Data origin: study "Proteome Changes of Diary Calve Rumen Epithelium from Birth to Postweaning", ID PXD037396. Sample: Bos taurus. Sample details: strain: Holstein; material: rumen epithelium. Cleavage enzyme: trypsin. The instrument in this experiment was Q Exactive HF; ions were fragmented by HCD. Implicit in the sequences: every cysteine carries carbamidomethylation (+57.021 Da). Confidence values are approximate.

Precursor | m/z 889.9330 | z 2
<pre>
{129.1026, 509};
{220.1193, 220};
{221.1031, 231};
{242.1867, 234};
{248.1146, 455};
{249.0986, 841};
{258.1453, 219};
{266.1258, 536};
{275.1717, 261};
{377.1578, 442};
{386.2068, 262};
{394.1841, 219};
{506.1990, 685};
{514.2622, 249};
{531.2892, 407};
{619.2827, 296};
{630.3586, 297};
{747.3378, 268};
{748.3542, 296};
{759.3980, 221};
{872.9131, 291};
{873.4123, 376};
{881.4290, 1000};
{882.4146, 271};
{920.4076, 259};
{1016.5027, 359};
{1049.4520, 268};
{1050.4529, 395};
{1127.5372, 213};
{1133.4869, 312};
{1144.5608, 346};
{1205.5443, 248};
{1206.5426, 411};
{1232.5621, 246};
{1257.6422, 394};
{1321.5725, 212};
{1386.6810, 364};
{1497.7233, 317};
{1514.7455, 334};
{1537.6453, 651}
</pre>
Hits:
1. QHQELQEQQVQQQK | good, 90%
Molecular formula: C73H119N25O27; Error: -10.8 ppm; Backbone bonds with an ion: 5 of 13; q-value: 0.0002; Protein: Involucrin (IVL, A0ABI0P6Q9); Protein positions: 301-314; Neutral mass: 1777.851 Da
Interpreted peaks:
<pre>
{129.1026, 509} (y1-H2O);
{220.1193, 220} (?);
{221.1031, 231} (?);
{242.1867, 234} (?);
{248.1146, 455} (b2-H2O);
{249.0986, 841} (b2-NH3);
{258.1453, 219} (y2-NH3);
{266.1258, 536} (b2);
{275.1717, 261} (y2);
{377.1578, 442} (b3-NH3);
{386.2068, 262} (y3-NH3);
{394.1841, 219} (b3);
{506.1990, 685} (b4-NH3);
{514.2622, 249} (y4-NH3);
{531.2892, 407} (y4);
{619.2827, 296} (b5-NH3);
{630.3586, 297} (y5);
{747.3378, 268} (b6-NH3);
{748.3542, 296} (?);
{759.3980, 221} (?);
{872.9131, 291} (?);
{873.4123, 376} (?);
{881.4290, 1000} (parent-NH3 2+);
{882.4146, 271} (?);
{920.4076, 259} (?);
{1016.5027, 359} (?);
{1049.4520, 268} (?);
{1050.4529, 395} (?);
{1127.5372, 213} (?);
{1133.4869, 312} (?);
{1144.5608, 346} (?);
{1205.5443, 248} (?);
{1206.5426, 411} (?);
{1232.5621, 246} (?);
{1257.6422, 394} (?);
{1321.5725, 212} (?);
{1386.6810, 364} (?);
{1497.7233, 317} (?);
{1514.7455, 334} (?);
{1537.6453, 651} (?)
</pre>